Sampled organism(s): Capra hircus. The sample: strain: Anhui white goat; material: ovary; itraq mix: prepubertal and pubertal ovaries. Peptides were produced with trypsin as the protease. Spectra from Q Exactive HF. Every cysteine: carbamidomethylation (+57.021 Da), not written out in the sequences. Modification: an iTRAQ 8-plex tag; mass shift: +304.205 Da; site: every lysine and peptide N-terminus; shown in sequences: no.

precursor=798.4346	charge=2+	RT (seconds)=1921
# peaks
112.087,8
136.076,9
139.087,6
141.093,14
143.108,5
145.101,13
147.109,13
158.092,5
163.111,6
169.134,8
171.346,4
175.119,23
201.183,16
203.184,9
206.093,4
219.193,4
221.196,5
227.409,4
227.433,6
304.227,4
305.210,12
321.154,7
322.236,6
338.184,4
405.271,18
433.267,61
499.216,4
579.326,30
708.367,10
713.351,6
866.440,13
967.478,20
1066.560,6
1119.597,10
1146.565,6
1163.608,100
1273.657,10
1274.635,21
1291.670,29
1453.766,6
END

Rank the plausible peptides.
QPVTGTEGALYR
Estimated probability: 99%

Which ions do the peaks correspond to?
175.119 -> y1 +R; 338.184 -> y2 +Y; 579.326 -> y5 +GAL; 708.367 -> y6 +E; 866.440 -> y8 +GT; 967.478 -> y9 +T; 1066.560 -> y10 +V; 1163.608 -> y11 +P; 433.267 -> b1 +Q; 158.092 -> y1-NH3; 321.154 -> y2-NH3; 1146.565 -> y11-NH3; 405.271 -> a1; 112.087 -> imm(R-NH3); 136.076 -> imm(Y)

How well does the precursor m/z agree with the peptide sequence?
Error in ppm: -4.7 (calculated m/z 798.4384).

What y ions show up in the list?
y1, y2, y5, y6, y8, y9, y10 and y11.